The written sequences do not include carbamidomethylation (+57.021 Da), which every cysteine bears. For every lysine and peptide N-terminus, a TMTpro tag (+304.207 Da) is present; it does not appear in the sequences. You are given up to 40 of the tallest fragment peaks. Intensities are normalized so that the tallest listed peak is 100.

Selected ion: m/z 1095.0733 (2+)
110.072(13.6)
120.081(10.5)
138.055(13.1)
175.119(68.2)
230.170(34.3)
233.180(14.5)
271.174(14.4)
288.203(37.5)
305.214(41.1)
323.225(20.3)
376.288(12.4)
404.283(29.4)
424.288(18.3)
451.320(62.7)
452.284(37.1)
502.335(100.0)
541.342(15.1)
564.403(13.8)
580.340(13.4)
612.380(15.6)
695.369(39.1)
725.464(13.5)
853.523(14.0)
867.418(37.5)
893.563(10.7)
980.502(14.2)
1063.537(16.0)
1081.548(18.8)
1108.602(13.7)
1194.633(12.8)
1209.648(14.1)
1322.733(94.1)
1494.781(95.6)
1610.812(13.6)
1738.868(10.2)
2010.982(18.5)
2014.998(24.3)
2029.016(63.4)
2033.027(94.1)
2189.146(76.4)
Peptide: FQDGDLTLYQSN[Deamidated]TILR (prob. 0.90); or FQDGDLTLYQ[Deamidated]SNTILR (prob. 0.05)
Monoisotopic mass: 2188.1337 Da | Matched intensity: 60% | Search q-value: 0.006 | Protein: Glutathione S-transferase P (GSTP1, P09211) | Stretches of unproven order: G4-D5, Y9-N12, T13-I14
Identified fragments (top candidate): 120.081 F immonium, 175.119 y1, 271.174 y2-NH3, 288.203 y2, 305.214 whole tag, 424.288 a1, 452.284 b1, 502.335 y4, 580.340 b2, 695.369 b3, 867.418 b5, 980.502 b6, 1063.537 b7-H2O, 1081.548 b7, 1108.602 y9, 1194.633 b8, 1209.648 y10, 1322.733 y11, 1494.781 y13, 2189.146 precursor

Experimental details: The sample was sourced from Homo sapiens. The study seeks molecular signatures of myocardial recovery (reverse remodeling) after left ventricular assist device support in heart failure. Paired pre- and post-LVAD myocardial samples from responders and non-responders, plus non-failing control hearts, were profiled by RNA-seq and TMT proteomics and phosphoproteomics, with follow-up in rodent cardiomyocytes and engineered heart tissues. Digestion protease: trypsin. Spectra were acquired on Q Exactive HF-X. Fragment peaks have been charge-reduced to 1+ wherever their charge could be determined.